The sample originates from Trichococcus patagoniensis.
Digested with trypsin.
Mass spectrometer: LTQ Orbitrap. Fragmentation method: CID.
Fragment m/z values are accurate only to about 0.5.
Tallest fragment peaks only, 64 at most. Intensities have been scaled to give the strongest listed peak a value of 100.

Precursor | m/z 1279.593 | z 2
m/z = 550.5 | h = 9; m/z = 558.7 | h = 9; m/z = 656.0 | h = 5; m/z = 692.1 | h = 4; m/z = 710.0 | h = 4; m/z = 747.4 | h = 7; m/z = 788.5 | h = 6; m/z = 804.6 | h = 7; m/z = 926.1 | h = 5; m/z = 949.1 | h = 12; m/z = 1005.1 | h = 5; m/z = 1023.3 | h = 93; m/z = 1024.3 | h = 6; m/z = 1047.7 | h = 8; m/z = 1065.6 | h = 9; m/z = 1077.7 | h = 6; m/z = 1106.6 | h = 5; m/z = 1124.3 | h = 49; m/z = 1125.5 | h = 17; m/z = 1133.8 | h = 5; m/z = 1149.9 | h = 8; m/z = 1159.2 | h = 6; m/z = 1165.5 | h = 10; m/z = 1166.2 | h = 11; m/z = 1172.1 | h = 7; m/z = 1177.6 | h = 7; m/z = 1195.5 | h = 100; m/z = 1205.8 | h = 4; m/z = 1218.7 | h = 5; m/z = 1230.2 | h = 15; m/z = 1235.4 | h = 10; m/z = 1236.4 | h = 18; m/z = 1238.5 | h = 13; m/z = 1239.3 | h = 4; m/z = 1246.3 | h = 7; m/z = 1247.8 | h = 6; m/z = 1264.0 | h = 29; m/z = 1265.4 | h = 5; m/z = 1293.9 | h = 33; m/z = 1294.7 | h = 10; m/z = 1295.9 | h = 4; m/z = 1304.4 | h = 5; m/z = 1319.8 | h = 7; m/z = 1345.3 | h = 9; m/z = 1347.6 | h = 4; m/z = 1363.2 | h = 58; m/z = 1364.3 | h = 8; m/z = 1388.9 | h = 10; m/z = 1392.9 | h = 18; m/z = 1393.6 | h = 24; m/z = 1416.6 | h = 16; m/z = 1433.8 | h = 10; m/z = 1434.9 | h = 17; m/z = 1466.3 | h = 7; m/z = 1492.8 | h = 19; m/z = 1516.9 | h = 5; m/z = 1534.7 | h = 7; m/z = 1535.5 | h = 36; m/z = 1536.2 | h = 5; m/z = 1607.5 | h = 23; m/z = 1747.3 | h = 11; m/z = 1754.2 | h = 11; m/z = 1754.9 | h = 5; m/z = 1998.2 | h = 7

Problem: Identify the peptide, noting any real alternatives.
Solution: IQGGWFDFDVVVATPDM[Oxidation]M[Oxidation]GEVGR
Match confidence: near certain
Alternative assignments: none close

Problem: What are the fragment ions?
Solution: y8 = 926.1 | y9 = 1023.3 | y9 M+1 = 1024.3 | y10 = 1124.3 | y10 M+1 = 1125.5 | y21-H2O++ = 1149.9 | y21++ = 1159.2 | b10 = 1165.5 | y11-H2O = 1177.6 | y11 = 1195.5 | a11 = 1236.4 | b11-H2O = 1246.3 | y13 = 1393.6 | b13-H2O = 1416.6 | b13 = 1434.9 | y14 = 1492.8 | b14 = 1535.5 | y15 = 1607.5 | y16 = 1754.9

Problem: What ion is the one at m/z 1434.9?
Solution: For m/z 1434.9, the assignment is b13: the first 13 residues (IQGGWFDFDVVVA), charge 1+.

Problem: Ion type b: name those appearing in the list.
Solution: b10, b13 and b14.